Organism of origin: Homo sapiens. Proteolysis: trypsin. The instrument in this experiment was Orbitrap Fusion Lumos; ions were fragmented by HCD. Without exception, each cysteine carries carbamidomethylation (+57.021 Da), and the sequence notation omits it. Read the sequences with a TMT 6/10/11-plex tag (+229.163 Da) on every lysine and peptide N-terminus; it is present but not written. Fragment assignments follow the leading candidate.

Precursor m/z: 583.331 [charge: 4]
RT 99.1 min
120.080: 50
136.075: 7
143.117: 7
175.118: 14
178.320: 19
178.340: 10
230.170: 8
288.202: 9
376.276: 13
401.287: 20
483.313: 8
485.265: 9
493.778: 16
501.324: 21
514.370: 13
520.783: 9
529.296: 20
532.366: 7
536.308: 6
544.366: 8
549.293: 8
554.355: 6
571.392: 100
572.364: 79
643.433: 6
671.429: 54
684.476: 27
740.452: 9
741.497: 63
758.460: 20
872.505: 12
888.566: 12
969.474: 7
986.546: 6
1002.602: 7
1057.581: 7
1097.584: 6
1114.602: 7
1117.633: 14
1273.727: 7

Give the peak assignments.
175.118: y1, 288.202: y2, 401.287: y3, 514.370: y4, 571.392: y5, 684.476: y6, 741.497: y7, 888.566: y8, 1002.602: y9, 1117.633: y10, 1273.727: y12, 501.324: b3, 572.364: b4, 671.429: b5, 758.460: b6, 872.505: b7, 986.546: b8, 1057.581: b9, 1114.602: b10, 483.313: b3-H2O, 554.355: b4-H2O, 740.452: b6-H2O, 1097.584: b10-NH3, 544.366: a4, 643.433: a5, 120.080: immonium F, 230.170: tag ion

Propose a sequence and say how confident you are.
GLTAVSNNAGVDNFGLGLLLR
Probability correct: 0.99

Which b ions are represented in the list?
b3, b4, b5, b6, b7, b8, b9 and b10.

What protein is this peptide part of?
Succinyl-CoA:3-ketoacid coenzyme A transferase 1, mitochondrial (OXCT1, P55809), residues 84 to 104.